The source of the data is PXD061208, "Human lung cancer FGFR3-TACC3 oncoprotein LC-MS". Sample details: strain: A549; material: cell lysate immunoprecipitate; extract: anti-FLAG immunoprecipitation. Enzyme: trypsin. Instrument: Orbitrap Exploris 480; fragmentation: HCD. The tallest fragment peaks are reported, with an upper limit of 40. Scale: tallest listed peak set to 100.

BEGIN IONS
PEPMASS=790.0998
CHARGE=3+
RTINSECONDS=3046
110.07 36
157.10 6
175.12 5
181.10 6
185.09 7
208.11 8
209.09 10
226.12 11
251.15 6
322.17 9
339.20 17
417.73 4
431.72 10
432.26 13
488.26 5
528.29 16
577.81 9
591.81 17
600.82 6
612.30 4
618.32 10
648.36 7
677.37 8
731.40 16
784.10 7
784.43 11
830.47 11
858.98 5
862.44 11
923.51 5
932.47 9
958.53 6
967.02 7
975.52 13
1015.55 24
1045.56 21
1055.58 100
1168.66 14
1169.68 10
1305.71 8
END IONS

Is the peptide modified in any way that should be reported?
No modifications to list.

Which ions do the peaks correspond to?
175.12 [y1 +R], 432.26 [y4 +AVS], 618.32 [y6 +AD], 731.40 [y7 +L], 830.47 [y8 +V], 958.53 [y9 +Q], 1055.58 [y10 +P], 528.29 [y10++], 1168.66 [y11 +L], 1305.71 [y12 +H], 858.98 [y16++], 923.51 [y17++ +E], 967.02 [y18++ +S], 1015.55 [y19++ +P], 677.37 [y19+++], 226.12 [b2 +QP], 339.20 [b3 +I], 600.82 [b11++], 208.11 [b2-H2O], 209.09 [b2-NH3], 322.17 [b3-NH3], 932.47 [b9-H2O], 1045.56 [b10-H2O], 591.81 [b11-H2O++], 648.36 [b12-H2O++], 784.10 [precursor-H2O+++], 784.43 [precursor-NH3+++], 157.10 [internal-PS-CO], 185.09 [internal-PS], 251.15 [internal-LH], 612.30 [internal-PSEGLQ], 110.07 [immonium H]

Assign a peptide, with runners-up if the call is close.
#1 QPIPSEGLQLHLPQVLADAVSR 0.99